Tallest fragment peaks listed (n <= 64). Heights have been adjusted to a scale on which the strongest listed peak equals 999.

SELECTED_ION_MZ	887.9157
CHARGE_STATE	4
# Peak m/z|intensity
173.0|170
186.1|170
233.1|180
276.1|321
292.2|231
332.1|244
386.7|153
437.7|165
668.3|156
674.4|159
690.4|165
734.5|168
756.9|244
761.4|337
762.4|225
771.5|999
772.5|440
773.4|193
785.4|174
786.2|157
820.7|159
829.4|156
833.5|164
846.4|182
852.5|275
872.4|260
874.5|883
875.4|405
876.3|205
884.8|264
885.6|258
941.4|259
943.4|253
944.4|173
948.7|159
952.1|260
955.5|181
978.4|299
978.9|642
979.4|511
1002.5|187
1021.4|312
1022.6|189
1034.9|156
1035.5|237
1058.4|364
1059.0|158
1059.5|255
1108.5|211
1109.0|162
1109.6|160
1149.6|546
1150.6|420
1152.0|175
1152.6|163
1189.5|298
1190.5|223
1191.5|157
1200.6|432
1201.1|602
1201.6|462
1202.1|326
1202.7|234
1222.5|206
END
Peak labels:
- 884.8: y15(2+)
- 978.9: y17(2+) +GM
- 1034.9: y18(2+) +L
- 1108.5: y19(2+) +F
- 1152.0: y20(2+) +S
- 1200.6: y21(2+) +P
- 761.4: b6
- 874.5: b7 +L
- 437.7: b7(2+)
- 1021.4: b8 +F
- 1149.6: b9 +Q
- 690.4: b5 or y18(3+)
- 875.4: b7 iso1
- 1150.6: b9 iso1
Assignment: FRC(+57.02)PEALFQPSFLGME(+14.02)SC(+57.02)GIHETTFNSIMK
P(correct): 0.20
Alternative assignments: FRC(+57.02)PEALFQPSFLGMESC(+57.02)GIHE(+14.02)TTFNSIMK (0.10)
These differ only in where the modification sits.
Observed mass: 3547.634 Da

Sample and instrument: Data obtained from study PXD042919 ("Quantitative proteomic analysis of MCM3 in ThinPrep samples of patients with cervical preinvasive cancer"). Organism(s): Homo sapiens. Experimental condition: material: cervical cytology cells (ThinPrep liquid-based sample); method: Orbitrap Fusion, DDA. The digest was prepared with trypsin. Fragments were measured at unit resolution, so match them within 0.5 m/z.